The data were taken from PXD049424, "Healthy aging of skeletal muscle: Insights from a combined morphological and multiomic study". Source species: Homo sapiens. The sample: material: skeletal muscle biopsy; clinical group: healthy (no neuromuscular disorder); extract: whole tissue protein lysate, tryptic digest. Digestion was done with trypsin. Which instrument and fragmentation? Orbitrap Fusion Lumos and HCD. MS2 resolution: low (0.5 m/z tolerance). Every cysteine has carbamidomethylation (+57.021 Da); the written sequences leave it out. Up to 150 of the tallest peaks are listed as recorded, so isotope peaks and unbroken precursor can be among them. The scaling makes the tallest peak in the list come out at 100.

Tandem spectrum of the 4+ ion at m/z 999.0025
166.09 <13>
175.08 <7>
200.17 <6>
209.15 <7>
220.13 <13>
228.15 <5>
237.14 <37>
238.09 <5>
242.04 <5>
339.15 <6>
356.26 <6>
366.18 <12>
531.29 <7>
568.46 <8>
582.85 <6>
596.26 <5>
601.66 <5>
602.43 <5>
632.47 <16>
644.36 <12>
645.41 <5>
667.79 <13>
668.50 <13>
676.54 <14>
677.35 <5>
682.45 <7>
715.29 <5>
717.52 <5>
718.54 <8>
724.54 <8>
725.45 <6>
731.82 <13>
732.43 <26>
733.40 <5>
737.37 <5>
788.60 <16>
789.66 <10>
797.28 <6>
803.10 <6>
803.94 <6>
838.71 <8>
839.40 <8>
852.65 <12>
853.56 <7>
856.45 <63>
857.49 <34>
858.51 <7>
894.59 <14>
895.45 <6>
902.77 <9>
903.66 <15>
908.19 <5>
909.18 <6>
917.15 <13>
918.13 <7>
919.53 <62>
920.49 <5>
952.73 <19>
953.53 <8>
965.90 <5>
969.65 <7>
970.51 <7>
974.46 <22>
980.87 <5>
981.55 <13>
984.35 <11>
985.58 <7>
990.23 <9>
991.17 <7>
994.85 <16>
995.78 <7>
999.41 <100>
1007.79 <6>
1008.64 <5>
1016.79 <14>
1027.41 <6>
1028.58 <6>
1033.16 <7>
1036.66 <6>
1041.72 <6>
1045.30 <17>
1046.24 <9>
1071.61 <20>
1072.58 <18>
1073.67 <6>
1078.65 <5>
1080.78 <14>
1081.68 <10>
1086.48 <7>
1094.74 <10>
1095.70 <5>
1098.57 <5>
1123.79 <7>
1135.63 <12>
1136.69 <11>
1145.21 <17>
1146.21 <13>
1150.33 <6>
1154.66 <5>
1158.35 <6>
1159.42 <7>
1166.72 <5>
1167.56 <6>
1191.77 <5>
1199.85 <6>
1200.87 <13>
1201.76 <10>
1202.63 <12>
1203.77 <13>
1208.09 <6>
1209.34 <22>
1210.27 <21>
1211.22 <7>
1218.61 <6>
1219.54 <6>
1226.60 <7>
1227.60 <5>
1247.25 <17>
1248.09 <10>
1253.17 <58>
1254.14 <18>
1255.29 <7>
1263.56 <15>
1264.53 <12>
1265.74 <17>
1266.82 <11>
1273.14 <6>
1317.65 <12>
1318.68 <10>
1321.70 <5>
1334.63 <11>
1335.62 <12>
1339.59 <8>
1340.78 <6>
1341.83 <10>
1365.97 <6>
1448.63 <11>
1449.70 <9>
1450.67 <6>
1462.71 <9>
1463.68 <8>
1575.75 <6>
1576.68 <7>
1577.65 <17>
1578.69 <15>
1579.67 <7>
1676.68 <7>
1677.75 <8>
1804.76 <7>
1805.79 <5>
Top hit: VHEEEIRELQAQLQEQQVQVEMDMSKPDLTAALR selected as M+1 [tentative]; VHEEEIRELQAQ[Deamidated]LQEQQVQVEMDMSKPDLTAALR [doubtful]; VHEEEIRELQ[Deamidated]AQLQEQQVQVEMDMSKPDLTAALR [doubtful]
Fragment annotation under the best match: y1 = 175.08 | a2 = 209.15 | b2 = 237.14 | b3 = 366.18 | y5 = 531.29 | b9++ = 568.46 | a5 = 596.26 | b10++ = 632.47 | y6 = 644.36 | y6 13C = 645.41 | b11++ = 667.79 | b12++ = 731.82 | b6 = 737.37 | b13++ = 788.60 | y8-NH3 or y15++ = 839.40 | b14++ = 852.65 | y8 = 856.45 | y8 13C = 857.49 | b15++ = 917.15 | y17++ = 952.73 | b24+++ = 974.46 | b16++ = 980.87 | y10 = 1071.61 | b27+++ = 1078.65 | y19++ = 1080.78 | b18++ = 1094.74 | b9 = 1135.63 | y20++ = 1145.21 | y30+++ = 1166.72 | y11 = 1202.63 | b20++ = 1208.09 | y21++ = 1209.34 | b10 = 1263.56 | b10 13C = 1264.53 | y22++ = 1265.74 | y12 = 1317.65 | y12 13C = 1318.68 | b11 = 1334.63 | y13 = 1448.63 | y13 13C = 1449.70 | b12 = 1462.71 | b12 13C = 1463.68 | b13 = 1575.75 | y14 = 1577.65 | y14 13C = 1578.69